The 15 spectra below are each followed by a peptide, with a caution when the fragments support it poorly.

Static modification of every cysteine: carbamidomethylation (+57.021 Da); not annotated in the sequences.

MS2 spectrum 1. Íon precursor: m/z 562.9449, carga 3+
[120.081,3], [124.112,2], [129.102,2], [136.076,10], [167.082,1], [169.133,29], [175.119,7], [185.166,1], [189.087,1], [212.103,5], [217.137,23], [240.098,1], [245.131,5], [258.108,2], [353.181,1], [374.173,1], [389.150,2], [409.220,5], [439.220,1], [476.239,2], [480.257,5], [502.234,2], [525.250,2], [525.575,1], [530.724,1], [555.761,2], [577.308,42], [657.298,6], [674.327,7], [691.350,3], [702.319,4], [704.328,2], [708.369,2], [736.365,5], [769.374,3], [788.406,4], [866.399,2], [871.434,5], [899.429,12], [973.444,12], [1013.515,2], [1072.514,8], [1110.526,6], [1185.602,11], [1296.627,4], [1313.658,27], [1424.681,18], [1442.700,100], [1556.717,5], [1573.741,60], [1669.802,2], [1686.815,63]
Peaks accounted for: no assignments
Peptide: no reliable match
Observed mass: 1685.813 Da

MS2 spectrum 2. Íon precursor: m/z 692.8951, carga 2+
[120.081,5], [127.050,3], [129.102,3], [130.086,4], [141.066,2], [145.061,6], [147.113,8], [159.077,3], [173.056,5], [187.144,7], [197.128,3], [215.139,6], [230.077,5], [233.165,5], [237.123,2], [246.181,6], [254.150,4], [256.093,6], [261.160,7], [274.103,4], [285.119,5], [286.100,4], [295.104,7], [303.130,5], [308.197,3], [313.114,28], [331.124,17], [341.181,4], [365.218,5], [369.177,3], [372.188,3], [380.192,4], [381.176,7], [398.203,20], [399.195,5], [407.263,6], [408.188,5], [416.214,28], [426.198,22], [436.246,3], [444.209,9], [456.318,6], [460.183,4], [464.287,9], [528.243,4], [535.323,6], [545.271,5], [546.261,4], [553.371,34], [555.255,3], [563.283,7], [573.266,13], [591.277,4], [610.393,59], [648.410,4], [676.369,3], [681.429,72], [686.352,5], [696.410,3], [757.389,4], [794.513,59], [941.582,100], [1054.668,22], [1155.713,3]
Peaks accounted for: 941.582 = y_9 | 681.429 = y_7 | 610.393 = y_6 | 794.513 = y_8 | 553.371 = y_5 | 416.214 = a_5 | 313.114 = b_4-18 | 426.198 = b_5-18 | 1054.668 = y_10 | 331.124 = b_4 | 573.266 = b_6-18 | 444.209 = b_5 | 147.113 = y_1 | 563.283 = a_6 | 261.160 = IF internal | 187.144 = TI-28 internal | 145.061 = a_2 | 407.263 = PPLV internal | 215.139 = TI internal | 456.318 = y_4 | 256.093 = N(+0.98)GT-18 internal | 246.181 = y_2 | 365.218 = GPPL internal | 233.165 = IF-28 internal | 686.352 = b_7-18 | 173.056 = b_2 | 303.130 = a_4 | 230.077 = b_3 | 120.081 = immonium F | 591.277 = b_6 | 274.103 = N(+0.98)GT internal | 130.086 = y_1-17 | 757.389 = b_8-18 | 308.197 = PPL internal | 197.128 = TI-18 internal | 1155.713 = y_11 | 129.102 = y_1-18 | 159.077 = GT internal | 141.066 = GT-18 internal
Peptide: GN(+0.98)GTIFLAGPPLVK, 98%
Share of listed intensity explained: 82%; Bonds covered: 11 of 13; Observed mass: 1383.776 Da; Residues whose order the peaks leave open: G1-N2, P11-L12

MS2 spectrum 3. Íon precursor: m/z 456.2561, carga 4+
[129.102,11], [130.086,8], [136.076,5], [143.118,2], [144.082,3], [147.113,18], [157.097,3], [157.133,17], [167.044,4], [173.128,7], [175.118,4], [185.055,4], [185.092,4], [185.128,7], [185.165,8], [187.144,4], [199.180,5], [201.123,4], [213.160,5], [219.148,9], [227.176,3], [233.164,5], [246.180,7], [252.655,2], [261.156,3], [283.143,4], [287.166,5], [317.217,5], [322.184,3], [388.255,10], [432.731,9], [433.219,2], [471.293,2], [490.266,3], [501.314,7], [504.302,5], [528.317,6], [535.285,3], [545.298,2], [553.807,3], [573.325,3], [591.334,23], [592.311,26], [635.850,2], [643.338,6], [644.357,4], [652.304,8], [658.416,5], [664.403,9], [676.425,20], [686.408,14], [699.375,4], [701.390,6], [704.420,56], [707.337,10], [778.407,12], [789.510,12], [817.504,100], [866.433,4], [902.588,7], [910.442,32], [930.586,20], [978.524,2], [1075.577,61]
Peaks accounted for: 817.504 = b_7 | 704.420 = b_6 | 592.311 = y_6 | 591.334 = b_5 | 676.425 = a_6 | 930.586 = b_8 | 147.113 = y_1 | 157.133 = IA-28 internal | 686.408 = b_6-18 | 789.510 = a_7 | 129.102 = y_1-18 | 388.255 = y_4 | 707.337 = y_7 | 130.086 = y_1-17 | 185.128 = IA internal | 501.314 = b_9^2+ | 246.180 = y_2 | 902.588 = a_8 | 173.128 = SI-28 internal | 643.338 = y_7-64 | 287.166 = b_5-18^2+ | 199.180 = IL-28 internal | 504.302 = b_4 | 317.217 = y_3 | 175.118 = b_3-18^2+ | 201.123 = SI internal | 644.357 = b_12^2+ | 573.325 = b_5-18 | 227.176 = IL internal | 535.285 = y_5 | 471.293 = y_5-64 | 252.655 = b_4^2+ | 635.850 = b_12-17^2+
Peptide: RPIHSILIANN(+0.98)GM(+15.99)AAVK, 98%
Share of listed intensity explained: 65%; Bonds covered: 13 of 16; Observed mass: 1820.995 Da; Residues whose order the peaks leave open: R1-H4

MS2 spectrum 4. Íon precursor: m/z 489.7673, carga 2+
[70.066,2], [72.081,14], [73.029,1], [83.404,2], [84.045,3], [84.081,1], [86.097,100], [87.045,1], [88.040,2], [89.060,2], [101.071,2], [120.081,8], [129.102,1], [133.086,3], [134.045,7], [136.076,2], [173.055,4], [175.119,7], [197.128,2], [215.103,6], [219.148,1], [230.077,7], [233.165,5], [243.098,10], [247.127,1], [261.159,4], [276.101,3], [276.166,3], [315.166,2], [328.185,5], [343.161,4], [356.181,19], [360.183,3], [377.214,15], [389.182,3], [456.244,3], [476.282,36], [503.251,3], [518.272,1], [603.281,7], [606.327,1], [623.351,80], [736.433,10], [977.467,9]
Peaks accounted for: 86.097 = immonium L/I | 623.351 = y_5 | 476.282 = y_4 | 356.181 = b_3 | 377.214 = y_3 | 72.081 = immonium V | 243.098 = b_2 | 736.433 = y_6 | 120.081 = immonium F | 175.119 = y_1 | 215.103 = a_2 | 328.185 = a_3 | 233.165 = IF-28 internal | 261.159 = IF internal | 360.183 = y_3-17 | 276.166 = y_2 | 503.251 = b_4 | 88.040 = immonium D | 606.327 = y_5-17
Peptide: (+27.99)-DVIFVTTR, 90%
Share of listed intensity explained: 81%; Bonds covered: 6 of 7; Observed mass: 977.520 Da; Residues whose order the peaks leave open: D1-V2

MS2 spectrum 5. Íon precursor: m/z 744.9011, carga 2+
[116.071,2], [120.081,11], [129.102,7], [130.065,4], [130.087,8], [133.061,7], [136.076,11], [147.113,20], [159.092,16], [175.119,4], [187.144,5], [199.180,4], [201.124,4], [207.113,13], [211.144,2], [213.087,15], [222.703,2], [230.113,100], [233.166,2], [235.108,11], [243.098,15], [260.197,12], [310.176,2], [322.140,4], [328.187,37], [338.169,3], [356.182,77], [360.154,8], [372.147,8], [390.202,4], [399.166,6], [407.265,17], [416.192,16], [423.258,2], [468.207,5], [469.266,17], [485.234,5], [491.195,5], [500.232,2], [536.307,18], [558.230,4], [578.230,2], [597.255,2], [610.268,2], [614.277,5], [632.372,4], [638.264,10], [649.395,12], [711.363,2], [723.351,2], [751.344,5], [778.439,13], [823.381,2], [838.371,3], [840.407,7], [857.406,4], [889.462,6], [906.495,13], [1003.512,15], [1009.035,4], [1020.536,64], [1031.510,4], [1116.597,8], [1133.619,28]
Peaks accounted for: 356.182 = b_3 | 1020.536 = y_8 | 328.187 = a_3 | 1133.619 = y_9 | 147.113 = y_1 | 536.307 = y_4 | 469.266 = b_4 | 407.265 = y_3 | 243.098 = b_2 | 1003.512 = y_8-17 | 906.495 = y_7 | 778.439 = y_6 | 260.197 = y_2 | 649.395 = y_5 | 120.081 = immonium F | 1116.597 = y_9-17 | 130.087 = y_1-17 | 129.102 = y_1-18 | 840.407 = b_7 | 889.462 = y_7-17 | 485.234 = LNQE internal | 390.202 = IEF internal | 338.169 = b_3-18 | 823.381 = b_7-17 | 500.232 = QEIE internal | 711.363 = b_6
Peptide: (+27.99)-VDLLNQEIEFLK, 85%
Share of listed intensity explained: 58%; Bonds covered: 10 of 11; Observed mass: 1487.788 Da; Residues whose order the peaks leave open: V1-D2

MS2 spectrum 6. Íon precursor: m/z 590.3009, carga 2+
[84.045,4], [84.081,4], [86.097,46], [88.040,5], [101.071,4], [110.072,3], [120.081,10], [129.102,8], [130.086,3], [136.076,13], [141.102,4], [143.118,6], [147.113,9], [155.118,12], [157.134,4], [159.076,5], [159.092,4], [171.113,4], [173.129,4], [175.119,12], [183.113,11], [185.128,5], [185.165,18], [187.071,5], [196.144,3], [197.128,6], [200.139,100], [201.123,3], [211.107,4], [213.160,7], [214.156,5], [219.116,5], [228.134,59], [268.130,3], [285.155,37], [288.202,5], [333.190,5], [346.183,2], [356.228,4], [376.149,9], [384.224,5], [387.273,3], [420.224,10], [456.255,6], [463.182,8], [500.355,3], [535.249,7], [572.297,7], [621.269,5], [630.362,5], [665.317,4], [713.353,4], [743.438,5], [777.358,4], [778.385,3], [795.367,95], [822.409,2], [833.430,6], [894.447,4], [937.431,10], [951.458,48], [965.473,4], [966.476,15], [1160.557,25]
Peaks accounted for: 200.139 = a_2 | 795.367 = y_6 | 228.134 = b_2 | 951.458 = y_8 | 86.097 = immonium L/I | 285.155 = b_3 | 136.076 = immonium Y | 420.224 = y_3 | 376.149 = PYD internal | 147.113 = y_1 | 463.182 = PYDS internal | 129.102 = y_1-18 | 535.249 = y_4 | 197.128 = VP internal | 143.118 = IG-28 internal | 333.190 = y_2 | 88.040 = immonium D | 384.224 = b_4 | 171.113 = IG internal | 356.228 = a_4 | 84.081 = immonium K-17 | 777.358 = y_6-18 | 159.092 = immonium W | 211.107 = b_2-17 | 130.086 = y_1-17 | 268.130 = b_3-17
Peptide: NIGVPYDSWK with an M+1 precursor, 99%
Share of listed intensity explained: 67%; Bonds covered: 7 of 9; Observed mass: 1178.587 Da (M+1 peak); Residues whose order the peaks leave open: N1-I2, P5-Y6

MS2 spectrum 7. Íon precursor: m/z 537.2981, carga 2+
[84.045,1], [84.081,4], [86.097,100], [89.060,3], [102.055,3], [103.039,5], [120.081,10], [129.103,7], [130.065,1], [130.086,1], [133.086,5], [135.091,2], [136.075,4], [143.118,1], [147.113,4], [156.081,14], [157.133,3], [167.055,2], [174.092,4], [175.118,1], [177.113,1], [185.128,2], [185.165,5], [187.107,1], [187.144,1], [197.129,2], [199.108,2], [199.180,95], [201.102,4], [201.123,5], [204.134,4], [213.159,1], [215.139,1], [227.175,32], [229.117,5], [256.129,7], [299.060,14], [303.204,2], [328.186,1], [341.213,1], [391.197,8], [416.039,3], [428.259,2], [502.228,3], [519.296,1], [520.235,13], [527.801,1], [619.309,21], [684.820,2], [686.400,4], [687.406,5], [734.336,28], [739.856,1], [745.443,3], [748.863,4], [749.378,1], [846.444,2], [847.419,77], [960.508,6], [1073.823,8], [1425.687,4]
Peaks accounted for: 86.097 = immonium L/I | 199.180 = a_2 | 847.419 = y_7 | 227.175 = b_2 | 734.336 = y_6 | 619.309 = y_5 | 520.235 = y_4 | 120.081 = immonium F | 391.197 = y_3 | 129.103 = y_1-18 | 960.508 = y_8 | 229.117 = LD internal | 201.123 = LD-28 internal | 147.113 = y_1 | 84.081 = immonium K-17 | 502.228 = y_4-18 | 102.055 = immonium E | 328.186 = LDV internal | 84.045 = immonium E-18 | 130.086 = y_1-17
Peptide: LILDVED(-18.01)FK, 85%
Share of listed intensity explained: 76%; Bonds covered: 7 of 8; Observed mass: 1072.582 Da; Residues whose order the peaks leave open: D7-F8

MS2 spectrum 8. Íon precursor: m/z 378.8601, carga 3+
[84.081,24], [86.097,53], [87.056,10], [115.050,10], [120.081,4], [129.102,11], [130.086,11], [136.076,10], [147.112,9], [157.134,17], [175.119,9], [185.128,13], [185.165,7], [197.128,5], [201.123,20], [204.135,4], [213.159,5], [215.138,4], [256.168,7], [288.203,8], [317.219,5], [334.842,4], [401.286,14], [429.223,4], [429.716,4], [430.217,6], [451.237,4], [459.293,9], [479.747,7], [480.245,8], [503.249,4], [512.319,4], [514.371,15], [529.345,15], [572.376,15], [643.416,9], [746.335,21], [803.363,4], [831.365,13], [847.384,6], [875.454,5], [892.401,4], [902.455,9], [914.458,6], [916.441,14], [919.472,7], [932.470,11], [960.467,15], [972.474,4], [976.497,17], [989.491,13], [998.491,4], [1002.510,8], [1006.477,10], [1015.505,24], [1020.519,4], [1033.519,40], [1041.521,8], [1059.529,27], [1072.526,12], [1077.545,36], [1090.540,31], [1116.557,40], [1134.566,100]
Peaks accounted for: 1134.566 = parent | 86.097 = immonium L/I | 84.081 = immonium K-17 | 960.467 = b_7 | 401.286 = y_3 | 1006.477 = y_7 | 136.076 = immonium Y | 175.119 = y_1 | 288.203 = y_2 | 847.384 = b_6 | 430.217 = y_6^2+
Peptide: KM(+15.99)KEYIIR with a calcium ion in place of two protons (+37.947 Da); the site is not settled, 25%
Observed mass: 1133.558 Da

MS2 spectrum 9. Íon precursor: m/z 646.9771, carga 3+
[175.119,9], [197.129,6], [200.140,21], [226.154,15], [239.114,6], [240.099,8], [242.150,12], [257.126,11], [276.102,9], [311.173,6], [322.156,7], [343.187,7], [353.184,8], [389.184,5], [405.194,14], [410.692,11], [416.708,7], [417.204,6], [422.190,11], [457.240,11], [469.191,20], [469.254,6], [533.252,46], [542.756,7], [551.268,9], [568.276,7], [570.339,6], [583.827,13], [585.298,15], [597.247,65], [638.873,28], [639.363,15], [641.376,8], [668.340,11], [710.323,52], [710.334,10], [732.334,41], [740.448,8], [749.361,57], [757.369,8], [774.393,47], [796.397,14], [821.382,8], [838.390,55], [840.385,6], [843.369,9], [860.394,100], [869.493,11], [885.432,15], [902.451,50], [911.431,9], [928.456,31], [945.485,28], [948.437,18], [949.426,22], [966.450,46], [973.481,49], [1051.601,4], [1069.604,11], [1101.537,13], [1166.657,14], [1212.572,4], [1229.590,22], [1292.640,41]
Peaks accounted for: 860.394 = b_7 | 597.247 = y_4 | 838.390 = y_6 | 973.481 = b_8 | 966.450 = y_7 | 732.334 = b_6 | 945.485 = a_8 | 1229.590 = b_10 | 949.426 = y_7-17 | 200.140 = b_2 | 469.191 = y_3 | 585.298 = b_5 | 796.397 = b_7-64 | 1101.537 = b_9 | 242.150 = QI internal | 257.126 = QQ internal | 422.190 = b_7-17^2+ | 457.240 = b_4 | 668.340 = b_6-64 | 710.334 = y_5 | 276.102 = QM(+15.99) internal | 175.119 = y_1 | 843.369 = b_7-17 | 551.268 = b_9^2+ | 568.276 = b_5-17 | 542.756 = b_9-17^2+ | 311.173 = b_3-18 | 389.184 = M(+15.99)QI internal | 1212.572 = b_10-17
Peptide: AKEQQM(+15.99)QIQQLQM(+31.99)MR, 45%; or AKEQQM(+15.99)QIQQLQMM(+31.99)R, 45%
The peaks do not settle the modification site.
Observed mass: 1937.909 Da

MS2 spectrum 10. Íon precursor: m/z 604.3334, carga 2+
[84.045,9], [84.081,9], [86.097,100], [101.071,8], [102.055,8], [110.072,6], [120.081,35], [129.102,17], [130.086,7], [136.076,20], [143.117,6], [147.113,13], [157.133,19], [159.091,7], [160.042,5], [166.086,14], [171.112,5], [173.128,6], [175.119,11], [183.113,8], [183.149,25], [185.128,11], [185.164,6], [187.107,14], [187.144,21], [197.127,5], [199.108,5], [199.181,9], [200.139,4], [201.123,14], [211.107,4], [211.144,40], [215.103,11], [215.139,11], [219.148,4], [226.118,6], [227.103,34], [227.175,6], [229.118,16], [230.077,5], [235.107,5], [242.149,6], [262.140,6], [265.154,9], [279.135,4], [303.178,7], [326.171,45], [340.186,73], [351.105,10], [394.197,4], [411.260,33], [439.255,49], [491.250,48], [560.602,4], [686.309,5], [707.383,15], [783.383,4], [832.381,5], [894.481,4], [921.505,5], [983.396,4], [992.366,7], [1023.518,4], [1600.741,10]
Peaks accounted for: 86.097 = immonium L/I | 120.081 = immonium F | 707.383 = y_6 | 187.107 = a_2 | 175.119 = y_1 | 215.103 = b_2 | 84.045 = immonium Q-17 | 101.071 = immonium Q | 921.505 = y_8
Peptide: DVATLGFQSLR with an M+1 precursor, 30%
Observed mass: 1206.652 Da (M+1 peak)

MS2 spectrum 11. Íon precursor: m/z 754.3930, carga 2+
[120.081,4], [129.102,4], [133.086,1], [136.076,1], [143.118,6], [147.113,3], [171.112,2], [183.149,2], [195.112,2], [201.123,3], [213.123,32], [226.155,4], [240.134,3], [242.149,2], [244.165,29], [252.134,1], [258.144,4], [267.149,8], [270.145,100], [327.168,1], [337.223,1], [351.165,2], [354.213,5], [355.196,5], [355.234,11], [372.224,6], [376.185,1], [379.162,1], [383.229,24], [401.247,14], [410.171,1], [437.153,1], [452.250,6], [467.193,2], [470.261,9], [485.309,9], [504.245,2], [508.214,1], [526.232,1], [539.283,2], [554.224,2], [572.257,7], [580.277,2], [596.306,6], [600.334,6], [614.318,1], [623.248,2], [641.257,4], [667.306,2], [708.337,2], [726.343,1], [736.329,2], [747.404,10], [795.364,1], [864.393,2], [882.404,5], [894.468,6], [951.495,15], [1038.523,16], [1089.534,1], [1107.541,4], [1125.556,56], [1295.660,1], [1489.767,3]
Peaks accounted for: 270.145 = b_3 | 1125.556 = y_10 | 213.123 = b_2 | 244.165 = y_2 | 383.229 = b_4 | 1038.523 = y_9 | 951.495 = y_8 | 355.234 = a_4 | 747.404 = y_6 | 485.309 = y_4 | 470.261 = b_5 | 452.250 = b_5-18 | 143.118 = GI-28 internal | 600.334 = y_5 | 894.468 = y_7 | 596.306 = b_7-18 | 372.224 = y_3 | 355.196 = y_3-17 | 354.213 = y_3-18 | 120.081 = immonium F | 129.102 = y_1-18 | 258.144 = GIS internal | 226.155 = y_2-18 | 1107.541 = y_10-18 | 147.113 = y_1 | 201.123 = IS internal | 240.134 = GIS-18 internal | 242.149 = a_3 | 171.112 = GI internal | 467.193 = GFFD internal | 539.283 = b_6-18 | 504.245 = FDLQ internal | 195.112 = b_2-18 | 410.171 = FFD internal | 379.162 = SSGF internal | 252.134 = b_3-18 | 614.318 = b_7 | 1295.660 = y_12 | 376.185 = FDL internal
Peptide: (+27.99)-LAGISSGFFDLQPK, 90%
Share of listed intensity explained: 85%; Bonds covered: 12 of 13; Observed mass: 1506.771 Da; Residues whose order the peaks leave open: L1-A2

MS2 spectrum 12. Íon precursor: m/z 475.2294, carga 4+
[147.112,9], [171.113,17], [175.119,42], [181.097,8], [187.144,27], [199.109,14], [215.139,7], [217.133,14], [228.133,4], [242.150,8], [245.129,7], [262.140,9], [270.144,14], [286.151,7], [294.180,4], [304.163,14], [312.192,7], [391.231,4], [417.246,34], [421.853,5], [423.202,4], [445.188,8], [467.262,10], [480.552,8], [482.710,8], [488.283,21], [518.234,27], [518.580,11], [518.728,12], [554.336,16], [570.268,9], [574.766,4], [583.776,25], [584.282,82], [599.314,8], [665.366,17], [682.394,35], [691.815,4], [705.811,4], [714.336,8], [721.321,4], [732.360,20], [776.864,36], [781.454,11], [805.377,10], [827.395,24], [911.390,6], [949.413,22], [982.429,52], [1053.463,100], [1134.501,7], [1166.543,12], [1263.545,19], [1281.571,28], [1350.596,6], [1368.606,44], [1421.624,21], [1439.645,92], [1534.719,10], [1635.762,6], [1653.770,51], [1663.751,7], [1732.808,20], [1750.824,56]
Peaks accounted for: 1053.463 = y_10 | 1439.645 = y_14 | 1750.824 = y_17 | 982.429 = y_9 | 1653.770 = y_16 | 1368.606 = y_13 | 175.119 = y_1 | 776.864 = y_15^2+ | 417.246 = y_3 | 1281.571 = y_12 | 187.144 = TL-28 internal | 518.234 = y_10-18^2+ | 583.776 = y_11^2+ | 827.395 = y_16^2+ | 1421.624 = y_14-18 | 488.283 = y_4 | 1732.808 = y_17-18 | 732.360 = b_7 | 171.113 = PT-28 internal | 304.163 = y_2 | 217.133 = a_2 | 199.109 = PT internal | 518.728 = y_10-17^2+ | 1166.543 = y_11 | 1534.719 = y_15-18 | 181.097 = PT-18 internal | 714.336 = b_7-18 | 482.710 = y_9-18^2+ | 599.314 = b_6-18 | 215.139 = TL internal | 245.129 = b_2 | 312.192 = PTL internal | 286.151 = y_2-18 | 1350.596 = y_13-18 | 911.390 = y_8 | 1635.762 = y_16-18 | 574.766 = y_11-18^2+ | 294.180 = PTL-18 internal
Peptide: FPTLASDIAAAANEALER plus a calcium ion in place of two protons (+37.947 Da), site not determined, 90%
Observed mass: 1896.888 Da

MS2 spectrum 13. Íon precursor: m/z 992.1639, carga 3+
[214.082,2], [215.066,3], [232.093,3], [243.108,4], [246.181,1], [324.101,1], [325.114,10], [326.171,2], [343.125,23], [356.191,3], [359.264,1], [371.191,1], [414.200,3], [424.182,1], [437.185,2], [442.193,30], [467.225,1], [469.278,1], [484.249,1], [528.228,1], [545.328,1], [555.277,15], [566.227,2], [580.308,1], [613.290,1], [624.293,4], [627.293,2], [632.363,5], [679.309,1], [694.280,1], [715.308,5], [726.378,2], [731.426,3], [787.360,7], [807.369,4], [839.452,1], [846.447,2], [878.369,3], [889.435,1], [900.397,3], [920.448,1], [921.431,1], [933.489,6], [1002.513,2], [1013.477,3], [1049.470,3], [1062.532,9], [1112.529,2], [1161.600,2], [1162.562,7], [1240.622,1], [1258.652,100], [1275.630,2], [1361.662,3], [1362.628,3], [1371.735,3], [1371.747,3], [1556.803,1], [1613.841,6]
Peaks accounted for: 1258.652 = y_12 | 442.193 = b_4 | 343.125 = b_3 | 555.277 = b_5 | 325.114 = b_3-18 | 1062.532 = y_10 | 933.489 = y_9 | 1613.841 = y_16 | 715.308 = b_6 | 632.363 = y_6 | 243.108 = GGQ internal | 878.369 = b_7 | 731.426 = y_7 | 356.191 = QLGG internal | 1371.735 = y_13 | 414.200 = a_4 | 215.066 = b_2 | 326.171 = PVE internal | 1161.600 = y_11 | 437.185 = LCY internal | 566.227 = CYIE internal | 545.328 = y_5 | 528.228 = PVESD internal | 246.181 = y_2 | 371.191 = IEQ internal | 359.264 = y_3 | 324.101 = CY internal | 1556.803 = y_15 | 424.182 = b_4-18
Peptide: (+27.99)-EGQVLCYIEQLGGQIPVESDVSGEIVK, 90%
Share of listed intensity explained: 78%; Bonds covered: 18 of 26; Observed mass: 2973.470 Da; Residues whose order the peaks leave open: E1-G2, I8-L11, G13-Q14, S19-D20, G23-E24, V26-K27

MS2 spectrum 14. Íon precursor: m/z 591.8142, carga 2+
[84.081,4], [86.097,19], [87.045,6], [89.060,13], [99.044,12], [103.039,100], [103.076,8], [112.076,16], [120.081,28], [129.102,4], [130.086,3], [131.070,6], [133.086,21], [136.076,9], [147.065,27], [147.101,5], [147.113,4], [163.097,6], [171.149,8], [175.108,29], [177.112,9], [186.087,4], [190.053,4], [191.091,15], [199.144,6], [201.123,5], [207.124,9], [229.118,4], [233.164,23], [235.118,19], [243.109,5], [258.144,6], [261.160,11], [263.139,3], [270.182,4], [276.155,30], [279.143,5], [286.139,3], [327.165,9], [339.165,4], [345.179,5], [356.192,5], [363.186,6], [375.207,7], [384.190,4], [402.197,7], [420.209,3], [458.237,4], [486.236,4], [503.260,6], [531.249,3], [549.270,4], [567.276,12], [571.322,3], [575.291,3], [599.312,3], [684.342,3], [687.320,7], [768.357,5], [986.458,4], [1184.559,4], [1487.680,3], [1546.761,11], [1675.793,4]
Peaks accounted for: 276.155 = y_2 | 120.081 = immonium F | 233.164 = a_2 | 86.097 = immonium L/I | 567.276 = y_5 | 261.160 = b_2 | 402.197 = y_4-18 | 375.207 = b_3 | 503.260 = b_5 | 363.186 = y_3 | 258.144 = y_2-18 | 243.109 = NAG internal | 345.179 = y_3-18 | 356.192 = LNAG internal | 486.236 = b_5-17 | 549.270 = y_5-18 | 129.102 = y_1-18 | 147.113 = y_1 | 84.081 = immonium K-17 | 420.209 = y_4 | 130.086 = y_1-17 | 599.312 = b_6-17
Peptide: FLNAGIFGST(+27.99)K, 50%; or FLNAGIFGSTK(+27.99), 35%
The peaks do not settle the modification site.
Observed mass: 1181.614 Da

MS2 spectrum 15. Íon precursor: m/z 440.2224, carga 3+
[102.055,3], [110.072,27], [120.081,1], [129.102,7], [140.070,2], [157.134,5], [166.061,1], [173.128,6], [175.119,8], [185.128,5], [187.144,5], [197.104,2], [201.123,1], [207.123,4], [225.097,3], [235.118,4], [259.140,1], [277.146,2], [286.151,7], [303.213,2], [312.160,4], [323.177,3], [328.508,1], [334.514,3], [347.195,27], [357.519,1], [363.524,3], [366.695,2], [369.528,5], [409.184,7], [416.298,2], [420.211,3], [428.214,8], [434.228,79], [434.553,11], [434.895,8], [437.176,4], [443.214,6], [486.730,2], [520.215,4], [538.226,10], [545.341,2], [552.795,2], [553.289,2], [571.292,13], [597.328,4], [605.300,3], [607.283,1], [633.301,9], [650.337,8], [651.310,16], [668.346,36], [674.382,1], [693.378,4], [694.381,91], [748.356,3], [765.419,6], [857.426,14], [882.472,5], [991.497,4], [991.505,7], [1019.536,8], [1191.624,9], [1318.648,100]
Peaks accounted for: 1318.648 = parent | 668.346 = y_6 | 110.072 = immonium H | 651.310 = b_6 | 571.292 = y_5 | 538.226 = b_5 | 633.301 = b_6-18 | 1019.536 = y_9 | 175.119 = y_1 | 650.337 = y_6-18 | 286.151 = y_5^2+ | 409.184 = a_4 | 443.214 = b_8^2+ | 369.528 = y_10^3+ | 882.472 = y_8 | 520.215 = b_5-18 | 437.176 = b_4 | 207.123 = PH-28 internal | 235.118 = PH internal | 748.356 = b_7 | 225.097 = SH internal | 197.104 = SH-28 internal | 486.730 = b_9^2+ | 277.146 = y_5-18^2+ | 553.289 = y_5-18 | 259.140 = y_2-17
Peptide: E(-18.01)TSHTLPHSATR, 40%; or ETS(-18.01)HTLPHSATR, 25%; or ET(-18.01)SHTLPHSATR, 25%
The peaks do not settle the modification site.
Observed mass: 1317.645 Da

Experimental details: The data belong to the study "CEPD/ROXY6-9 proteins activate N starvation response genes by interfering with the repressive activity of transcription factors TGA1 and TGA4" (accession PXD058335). The sample comes from Arabidopsis thaliana. Proteolysis was carried out with trypsin. These spectra were measured on Q Exactive HF. Peaks come from MaxQuant's processed lists, in which most multiply charged fragments are given as 1+.